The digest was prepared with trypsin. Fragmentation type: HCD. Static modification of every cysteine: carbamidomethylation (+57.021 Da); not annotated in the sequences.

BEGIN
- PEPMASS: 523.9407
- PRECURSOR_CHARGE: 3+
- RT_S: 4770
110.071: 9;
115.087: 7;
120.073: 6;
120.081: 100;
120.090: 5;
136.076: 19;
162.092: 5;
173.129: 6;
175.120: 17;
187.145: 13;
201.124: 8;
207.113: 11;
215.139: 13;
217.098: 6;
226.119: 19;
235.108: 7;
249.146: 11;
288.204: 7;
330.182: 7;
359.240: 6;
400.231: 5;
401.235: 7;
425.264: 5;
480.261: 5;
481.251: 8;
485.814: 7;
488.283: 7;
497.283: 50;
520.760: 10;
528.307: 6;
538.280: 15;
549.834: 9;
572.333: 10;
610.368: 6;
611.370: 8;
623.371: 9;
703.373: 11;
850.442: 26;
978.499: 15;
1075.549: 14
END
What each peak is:
175.120 → y1
288.204 → y2
425.264 → y3
572.333 → y4
703.373 → y5
850.442 → y6
978.499 → y7
1075.549 → y8
538.280 → y8++
235.108 → b2
217.098 → b2-H2O
330.182 → b3-H2O
207.113 → a2
173.129 → int(SL-CO)
201.124 → int(SL)
226.119 → int(PQ)
110.071 → imm. H
120.081 → imm. F
Putative peptide: FSLFPQFMFHLR
Estimated confidence: very high
Theoretical neutral mass: 1568.7962 Da
Precursor error: +2.6 ppm
Cleavages seen: 9 of 11
Neutral mass: 1568.800 Da
Residues whose order the peaks leave open: F1-S2, L3-F4